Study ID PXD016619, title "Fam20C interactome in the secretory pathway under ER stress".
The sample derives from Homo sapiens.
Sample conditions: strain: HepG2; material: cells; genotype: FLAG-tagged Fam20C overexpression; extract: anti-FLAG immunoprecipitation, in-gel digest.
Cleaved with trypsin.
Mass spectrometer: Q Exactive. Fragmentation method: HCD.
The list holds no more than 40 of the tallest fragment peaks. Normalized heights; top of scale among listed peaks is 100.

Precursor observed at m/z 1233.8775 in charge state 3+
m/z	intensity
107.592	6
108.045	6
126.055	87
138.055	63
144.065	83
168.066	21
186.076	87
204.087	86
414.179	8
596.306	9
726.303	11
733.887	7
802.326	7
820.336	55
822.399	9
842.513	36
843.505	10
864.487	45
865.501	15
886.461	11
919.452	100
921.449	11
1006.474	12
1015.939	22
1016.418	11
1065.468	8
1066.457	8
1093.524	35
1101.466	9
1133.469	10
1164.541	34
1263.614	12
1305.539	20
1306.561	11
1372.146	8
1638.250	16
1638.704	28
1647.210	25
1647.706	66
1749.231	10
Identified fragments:
- 596.306: y_5
- 822.399: y_7
- 919.452: y_8
- 1006.474: y_9
- 1093.524: y_10
- 1164.541: y_11
- 1263.614: y_12
- 1372.146: y_27^2+
- 414.179: b_3
- 820.336: b_7
- 1133.469: b_10
- 1305.539: b_12
- 1015.939: b_19^2+
- 1065.468: b_20^2+
- 802.326: b_7-H2O
- 138.055: HexNAc fragment oxonium
- 144.065: HexNAc fragment oxonium
- 168.066: HexNAc-2H2O oxonium
- 186.076: HexNAc-H2O oxonium
- 204.087: HexNAc oxonium
- 1647.210: Y0^2+
- 1647.706: Y0^2+ isotope
Leading candidate: EFHHGPDPTDTAPGEQAQDVASSPPESSFQK + O-linked sugar of composition HexNAc2 (+406.159 Da) (site open) (confidence 0.90)
Measured neutral mass: 3698.611 Da